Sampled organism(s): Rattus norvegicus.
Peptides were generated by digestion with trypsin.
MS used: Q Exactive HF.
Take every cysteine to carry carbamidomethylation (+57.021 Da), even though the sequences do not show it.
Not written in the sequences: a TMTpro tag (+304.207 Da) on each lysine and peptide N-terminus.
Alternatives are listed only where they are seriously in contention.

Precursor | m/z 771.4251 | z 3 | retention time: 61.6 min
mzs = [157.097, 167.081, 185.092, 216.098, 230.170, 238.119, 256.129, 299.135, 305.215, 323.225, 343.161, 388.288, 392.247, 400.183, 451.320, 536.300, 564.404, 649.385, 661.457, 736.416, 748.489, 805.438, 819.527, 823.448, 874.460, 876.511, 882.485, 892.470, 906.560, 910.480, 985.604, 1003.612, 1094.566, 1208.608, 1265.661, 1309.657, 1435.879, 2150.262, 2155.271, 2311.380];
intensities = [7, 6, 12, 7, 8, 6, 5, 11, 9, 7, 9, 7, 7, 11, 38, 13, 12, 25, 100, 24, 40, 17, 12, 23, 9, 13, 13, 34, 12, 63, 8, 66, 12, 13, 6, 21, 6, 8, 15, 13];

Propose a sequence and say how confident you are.
SGSLSSSPSNTPSASPLK (0.99)

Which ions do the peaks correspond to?
157.097 is internal SP-CO, 167.081 is internal SP-H2O, 185.092 is internal SP, 216.098 is internal NT, 238.119 is internal PSA-H2O, 256.129 is internal PSA, 299.135 is internal PSN, 305.215 is intact tag, 343.161 is internal PSAS, 392.247 is b1, 400.183 is internal PSNT, 451.320 is y1, 536.300 is b3, 564.404 is y2, 649.385 is b4, 661.457 is y3, 736.416 is b5, 748.489 is y4, 805.438 is b6-H2O, 819.527 is y5, 823.448 is b6, 882.485 is a7, 892.470 is b7-H2O, 906.560 is y6, 910.480 is b7, 985.604 is y7-H2O, 1003.612 is y7, 1094.566 is b9, 1208.608 is b10, 1309.657 is b11

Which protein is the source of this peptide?
Ankyrin-3 (Ank3, O70511), residues 1520 to 1537.

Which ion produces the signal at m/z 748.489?
The signal at m/z 748.489 is annotated y4: the last 4 residues (SPLK), charge 1+.

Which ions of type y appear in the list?
y1, y2, y3, y4, y5, y6 and y7.